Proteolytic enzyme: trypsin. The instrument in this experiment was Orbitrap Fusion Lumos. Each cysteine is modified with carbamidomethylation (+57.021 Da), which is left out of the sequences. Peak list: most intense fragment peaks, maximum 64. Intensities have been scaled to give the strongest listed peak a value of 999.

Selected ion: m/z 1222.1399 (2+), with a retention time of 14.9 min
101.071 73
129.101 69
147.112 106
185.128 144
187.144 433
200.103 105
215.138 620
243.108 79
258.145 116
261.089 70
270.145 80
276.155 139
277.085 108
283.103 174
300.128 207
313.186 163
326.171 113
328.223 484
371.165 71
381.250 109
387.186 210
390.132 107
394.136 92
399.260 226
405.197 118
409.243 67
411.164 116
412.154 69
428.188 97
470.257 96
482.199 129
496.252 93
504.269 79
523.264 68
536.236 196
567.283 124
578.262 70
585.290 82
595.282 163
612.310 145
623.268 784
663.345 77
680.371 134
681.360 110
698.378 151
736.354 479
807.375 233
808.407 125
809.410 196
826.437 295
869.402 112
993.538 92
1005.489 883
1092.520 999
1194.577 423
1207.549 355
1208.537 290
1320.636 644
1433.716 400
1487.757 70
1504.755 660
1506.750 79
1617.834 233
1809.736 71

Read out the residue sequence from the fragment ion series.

For the precursor at m/z 1222.1399 in charge state 2+, the neutral mass is 2442.265 Da.

Here is the y series, read from the C-terminus and starting from water plus a proton (19.018):
y1 147.112: +128.094 = K
y2 276.155: +129.043 = E
y3 405.197: +129.042 = E
y4 536.236: +131.039 = M
y5 623.268: +87.032 = S
y6 736.354: +113.086 = L/I
y ion 1005.489: +269.135 = an unread stretch
y ion 1092.520: +87.031 = S
y ion 1207.549: +115.029 = D
y ion 1320.636: +113.087 = L/I
y ion 1433.716: +113.080 = L/I
y ion 1504.755: +71.039 = A
y ion 1617.834: +113.079 = L/I
Spacing between the final y ion and MH+: 825.44 = an unread stretch

b ladder from the N-terminus, baseline proton = 1.007:
b2 215.138: +214.131 = a gap, perhaps L/I + T
b3 328.223: +113.085 = L/I
b4 399.260: +71.037 = A
b ion 698.378: +299.118 = an unread stretch
b ion 826.437: +128.059 = Q

Sequence with mass gaps: [214.131]LA[299.118]QLALLDS[269.135]LSMEEK. L = Leu or Ile.

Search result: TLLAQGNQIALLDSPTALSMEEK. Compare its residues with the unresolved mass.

TL accounts for the 214.131 gap (calc. 214.132).
QGN accounts for the 299.118 gap (calc. 299.123).
PTA accounts for the 269.135 gap (calc. 269.138).
Peptide mass: 2442.268 Da (calculated).

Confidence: confident
Assignments:
1092.520: y10
1005.489: y9
623.268: y5
1504.755: y14
1320.636: y12
215.138: b2
328.223: b3
736.354: y6
187.144: a2
1433.716: y13
1207.549: y11
826.437: b8
1617.834: y15
399.260: b4
387.186: y3-H2O
300.128: int(QGN)
536.236: y4
313.186: int(LAQ)
698.378: b7
185.128: int(LA)
276.155: y2
680.371: b7-H2O
405.197: y3
258.145: y2-H2O
681.360: b7-NH3
381.250: b4-H2O
390.132: int(MEE)
147.112: y1
200.103: int(AQ)
428.188: int(QGNQ)
470.257: int(PTALS)
993.538: b10-NH3
270.145: int(PTA)
243.108: int(NQ)
101.071: Imm-Q
371.165: int(AQGN)
261.089: int(ME)
129.101: y1-H2O